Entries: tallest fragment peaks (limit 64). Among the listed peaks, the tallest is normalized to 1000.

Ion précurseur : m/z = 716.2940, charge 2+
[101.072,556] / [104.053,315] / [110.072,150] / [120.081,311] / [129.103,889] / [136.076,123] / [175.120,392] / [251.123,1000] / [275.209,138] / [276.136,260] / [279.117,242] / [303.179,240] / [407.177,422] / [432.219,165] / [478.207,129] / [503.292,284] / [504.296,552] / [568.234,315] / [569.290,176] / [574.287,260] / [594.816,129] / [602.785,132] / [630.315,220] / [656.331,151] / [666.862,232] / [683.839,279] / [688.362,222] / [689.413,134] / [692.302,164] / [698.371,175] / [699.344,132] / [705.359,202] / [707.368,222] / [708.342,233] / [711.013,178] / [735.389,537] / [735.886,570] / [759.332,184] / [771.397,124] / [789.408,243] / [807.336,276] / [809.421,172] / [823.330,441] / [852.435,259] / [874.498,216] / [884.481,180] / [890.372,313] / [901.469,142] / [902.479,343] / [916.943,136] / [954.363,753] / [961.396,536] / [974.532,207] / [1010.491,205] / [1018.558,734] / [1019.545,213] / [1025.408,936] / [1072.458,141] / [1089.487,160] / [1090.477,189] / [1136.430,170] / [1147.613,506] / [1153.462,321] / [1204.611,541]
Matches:
#1 MFQAM[Oxidation]DEMEQR (60%)
#2 MFQAMDEM[Oxidation]EQR (40%)
Protein's organism: Acididesulfobacillus acetoxydans
Assignments (best match):
[101.072,556] = imm(Q) / [104.053,315] = imm(M) / [110.072,150] = n/a / [120.081,311] = imm(F) / [129.103,889] = n/a / [136.076,123] = n/a / [175.120,392] = y1 / [251.123,1000] = a2 / [275.209,138] = n/a / [276.136,260] = n/a / [279.117,242] = b2 / [303.179,240] = y2 / [407.177,422] = b3 / [432.219,165] = y3 / [478.207,129] = b4 / [503.292,284] = n/a / [504.296,552] = n/a / [568.234,315] = y9-H2O^2 / [569.290,176] = n/a / [574.287,260] = n/a / [594.816,129] = n/a / [602.785,132] = n/a / [630.315,220] = n/a / [656.331,151] = n/a / [666.862,232] = n/a / [683.839,279] = n/a / [688.362,222] = n/a / [689.413,134] = n/a / [692.302,164] = y5 / [698.371,175] = n/a / [699.344,132] = n/a / [705.359,202] = n/a / [707.368,222] = n/a / [708.342,233] = n/a / [711.013,178] = n/a / [735.389,537] = n/a / [735.886,570] = n/a / [759.332,184] = n/a / [771.397,124] = n/a / [789.408,243] = n/a / [807.336,276] = y6 / [809.421,172] = n/a / [823.330,441] = n/a / [852.435,259] = n/a / [874.498,216] = n/a / [884.481,180] = n/a / [890.372,313] = y7-CH4SO / [901.469,142] = n/a / [902.479,343] = n/a / [916.943,136] = n/a / [954.363,753] = y7 / [961.396,536] = n/a / [974.532,207] = n/a / [1010.491,205] = n/a / [1018.558,734] = n/a / [1019.545,213] = n/a / [1025.408,936] = y8 / [1072.458,141] = n/a / [1089.487,160] = n/a / [1090.477,189] = n/a / [1136.430,170] = y9-NH3 / [1147.613,506] = n/a / [1153.462,321] = y9 / [1204.611,541] = n/a

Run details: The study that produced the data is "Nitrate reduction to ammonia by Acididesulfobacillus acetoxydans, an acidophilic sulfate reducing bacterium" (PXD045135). The sample was obtained from Acididesulfobacillus acetoxydans. The sample: strain: DSM 29876; material: cells; medium: anoxic basal medium with glycerol and yeast extract; time: mid-exponential phase; treatment: nitrate as electron acceptor (20 mM nitrate). Enzymatic digestion was performed using trypsin. Mass spectrometer Orbitrap Exploris 480, fragmentation HCD.